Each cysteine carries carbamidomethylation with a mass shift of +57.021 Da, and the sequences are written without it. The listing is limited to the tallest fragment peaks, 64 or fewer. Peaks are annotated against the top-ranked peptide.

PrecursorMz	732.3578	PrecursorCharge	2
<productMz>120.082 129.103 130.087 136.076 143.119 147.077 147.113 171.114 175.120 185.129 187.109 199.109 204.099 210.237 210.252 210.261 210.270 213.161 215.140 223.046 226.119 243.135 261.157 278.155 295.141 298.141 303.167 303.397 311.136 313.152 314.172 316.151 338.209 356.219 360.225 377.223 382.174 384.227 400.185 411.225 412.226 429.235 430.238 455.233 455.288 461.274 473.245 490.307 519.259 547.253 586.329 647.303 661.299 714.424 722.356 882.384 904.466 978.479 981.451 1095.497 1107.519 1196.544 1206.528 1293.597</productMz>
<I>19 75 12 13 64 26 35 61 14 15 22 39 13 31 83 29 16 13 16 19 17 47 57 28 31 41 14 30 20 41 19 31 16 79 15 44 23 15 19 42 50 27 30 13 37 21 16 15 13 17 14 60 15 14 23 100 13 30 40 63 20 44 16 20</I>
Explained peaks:
| m/z | ion |
|---|---|
| 147.113 | y1 +K |
| 261.157 | y2 +N |
| 360.225 | y3 +V |
| 461.274 | y4 +T |
| 722.356 | y6 +CT |
| 882.384 | y7 +C |
| 981.451 | y8 +V |
| 1095.497 | y9 +N |
| 1196.544 | y10 +T |
| 1293.597 | y11 +P |
| 647.303 | y11++ |
| 171.114 | b2 +GL |
| 129.103 | y1-H2O |
| 130.087 | y1-NH3 |
| 143.119 | a2 |
| 295.141 | int(PTN-H2O) |
| 313.152 | int(PTN) |
Proposed peptide: GLPTNVCCTTVNK - 99%
Modified residues: only the fixed ones
Chemical formula: C59H102N18O21S2
Precursor error: +7.0 ppm
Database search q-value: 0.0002
Source protein: Acetyl-CoA acetyltransferase 1, isoform A (Acat1, Q9W3N9)
Protein positions: 95-107
Cleavage: one end was not made by the enzyme
Residues the ladder does not order: G1-L2, C8-T9

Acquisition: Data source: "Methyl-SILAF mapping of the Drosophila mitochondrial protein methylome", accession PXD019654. Sample origin: Drosophila melanogaster. Digestion was done with trypsin. Fragmentation technique: HCD.